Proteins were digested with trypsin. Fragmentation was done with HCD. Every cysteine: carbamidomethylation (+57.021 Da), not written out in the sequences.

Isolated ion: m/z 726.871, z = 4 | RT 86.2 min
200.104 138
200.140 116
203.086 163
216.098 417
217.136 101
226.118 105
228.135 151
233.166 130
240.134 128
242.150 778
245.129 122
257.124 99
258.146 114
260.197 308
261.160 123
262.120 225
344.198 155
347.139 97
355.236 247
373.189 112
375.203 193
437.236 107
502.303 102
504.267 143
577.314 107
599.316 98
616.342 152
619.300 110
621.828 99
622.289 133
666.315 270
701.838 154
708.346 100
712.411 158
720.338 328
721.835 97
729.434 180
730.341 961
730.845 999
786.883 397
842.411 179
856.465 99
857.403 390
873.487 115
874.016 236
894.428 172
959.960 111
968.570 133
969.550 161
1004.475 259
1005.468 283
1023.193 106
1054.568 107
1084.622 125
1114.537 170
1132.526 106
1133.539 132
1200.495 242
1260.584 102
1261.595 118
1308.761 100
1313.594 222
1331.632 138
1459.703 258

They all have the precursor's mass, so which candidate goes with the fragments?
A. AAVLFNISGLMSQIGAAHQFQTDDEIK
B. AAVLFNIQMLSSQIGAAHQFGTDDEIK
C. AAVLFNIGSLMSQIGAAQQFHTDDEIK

It is C, AAVLFNIGSLMSQIGAAQQFHTDDEIK.

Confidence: almost certain, 99%
Peak annotations: int AQ = 200.104, int NI-CO = 200.140, int SQ = 216.098, int NI = 228.135, int LF-CO = 233.166, int IGS-H2O = 240.134, b3 = 242.150, int QQ = 257.124, int IGS = 258.146, y2 = 260.197, int LF = 261.160, int FN = 262.120, int MSQ = 347.139, b4 = 355.236, int LFN = 375.203, b5 = 502.303, y4 = 504.267, b6-NH3 = 599.316, b6 = 616.342, y5 = 619.300, y10-NH3²⁺ = 622.289, y11²⁺ = 666.315, y12²⁺ = 701.838, b7-NH3 = 712.411, y6 = 720.338, y13-NH3²⁺ = 721.835, b7 = 729.434, y13²⁺ = 730.341, y13²⁺ isotope = 730.845, y14²⁺ = 786.883, y15-NH3²⁺ = 842.411, b9-NH3 = 856.465, y7 = 857.403, b9 = 873.487, y16²⁺ = 894.428, y17²⁺ = 959.960, b10-H2O = 968.570, b10-NH3 = 969.550, y8 = 1004.475, y9-H2O = 1114.537, y9 = 1132.526, y10 = 1260.584, y10 isotope = 1261.595, y11-H2O = 1313.594, y11 = 1331.632, y13 = 1459.703